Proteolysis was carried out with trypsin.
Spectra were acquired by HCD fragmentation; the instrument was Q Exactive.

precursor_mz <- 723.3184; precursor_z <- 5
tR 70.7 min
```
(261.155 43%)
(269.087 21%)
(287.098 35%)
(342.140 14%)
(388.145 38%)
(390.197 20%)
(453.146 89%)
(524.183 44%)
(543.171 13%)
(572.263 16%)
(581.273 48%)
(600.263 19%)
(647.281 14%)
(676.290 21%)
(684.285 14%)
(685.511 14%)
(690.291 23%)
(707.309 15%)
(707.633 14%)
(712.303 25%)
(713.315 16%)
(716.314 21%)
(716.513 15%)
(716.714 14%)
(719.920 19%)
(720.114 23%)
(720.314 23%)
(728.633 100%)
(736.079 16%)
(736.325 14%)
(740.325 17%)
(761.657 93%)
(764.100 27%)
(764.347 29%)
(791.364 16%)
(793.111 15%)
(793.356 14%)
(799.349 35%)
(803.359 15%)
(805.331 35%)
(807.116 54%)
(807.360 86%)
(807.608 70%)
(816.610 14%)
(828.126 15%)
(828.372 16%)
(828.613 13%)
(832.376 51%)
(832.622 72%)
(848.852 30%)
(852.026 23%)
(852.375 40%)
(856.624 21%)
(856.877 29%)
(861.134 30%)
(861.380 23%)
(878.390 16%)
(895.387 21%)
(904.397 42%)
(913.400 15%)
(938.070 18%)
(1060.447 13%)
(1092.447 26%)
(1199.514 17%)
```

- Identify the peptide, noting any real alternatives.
  DGNTGDIKEEGTLVDEDKGTDM(ox)DEKVENGDENK, high, 99%

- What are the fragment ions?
  261.16 y2, 269.09 b3-H2O, 287.10 b3, 388.15 b4, 390.20 y3, 543.17 b6-NH3, 572.26 y10-H2O++, 581.27 y10++, 600.26 b12-H2O++, 647.28 y17+++, 676.29 y6, 690.29 y18+++, 712.30 y12++, 728.63 y19+++, 761.66 y20+++, 764.35 b15-NH3++, 799.35 y21+++, 805.33 y7, 828.37 b16-H2O++, 848.85 y15++, 904.40 y8, 938.07 y25+++, 1060.45 y19-CH4SO++, 1092.45 y19++, 1199.51 b12-H2O